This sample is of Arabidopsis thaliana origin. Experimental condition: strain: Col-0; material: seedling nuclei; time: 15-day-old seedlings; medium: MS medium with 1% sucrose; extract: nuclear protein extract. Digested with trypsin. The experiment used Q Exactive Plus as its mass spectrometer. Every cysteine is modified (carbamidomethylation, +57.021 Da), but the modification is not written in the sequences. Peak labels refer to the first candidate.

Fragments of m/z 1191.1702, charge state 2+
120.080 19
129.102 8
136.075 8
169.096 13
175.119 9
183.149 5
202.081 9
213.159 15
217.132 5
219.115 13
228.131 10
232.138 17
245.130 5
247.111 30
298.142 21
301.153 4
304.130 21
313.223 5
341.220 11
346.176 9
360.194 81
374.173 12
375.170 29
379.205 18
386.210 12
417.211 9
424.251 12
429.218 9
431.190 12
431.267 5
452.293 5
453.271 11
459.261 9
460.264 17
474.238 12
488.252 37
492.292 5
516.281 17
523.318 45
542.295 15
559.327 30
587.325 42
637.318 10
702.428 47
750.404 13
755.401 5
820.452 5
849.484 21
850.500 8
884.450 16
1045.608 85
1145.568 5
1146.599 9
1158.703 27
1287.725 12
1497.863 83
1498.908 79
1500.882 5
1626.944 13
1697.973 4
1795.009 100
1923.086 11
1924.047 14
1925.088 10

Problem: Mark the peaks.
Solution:
- 175.119: y1
- 232.138: y2
- 379.205: y3
- 492.292: y4
- 702.428: y6
- 849.484: y7
- 1045.608: y9
- 1158.703: y10
- 1287.725: y11
- 1497.863: y13
- 1626.944: y14
- 1697.973: y15
- 1795.009: y16
- 1923.086: y18
- 213.159: b2
- 360.194: b3
- 459.261: b4
- 516.281: b5
- 587.325: b6
- 755.401: b8
- 884.450: b9
- 820.452: b9-CH4SO
- 431.267: a4
- 559.327: a6
- 169.096: internal AP
- 217.132: internal FP-CO
- 219.115: internal VM(ox)-CO
- 228.131: internal VGA
- 245.130: internal FP
- 247.111: internal VM(ox)
- 304.130: internal M(ox)VG
- 346.176: internal VM(ox)V
- 375.170: internal M(ox)VGA
- 453.271: internal PLEL
- 637.318: internal PAEPLE
- 120.080: immonium F

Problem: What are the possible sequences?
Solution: LVM(ox)VGAPAEPLELPVFPLIFGR (confidence 99%)

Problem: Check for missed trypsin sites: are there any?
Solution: Missed cleavages: none.

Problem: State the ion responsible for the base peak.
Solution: Ion: y16. m/z: 1795.009. Corresponds to the last 16 residues (PAEPLELPVFPLIFGR), charge 1+.

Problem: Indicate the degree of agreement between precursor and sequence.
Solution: Computed m/z 1191.1687, giving +1.3 ppm error.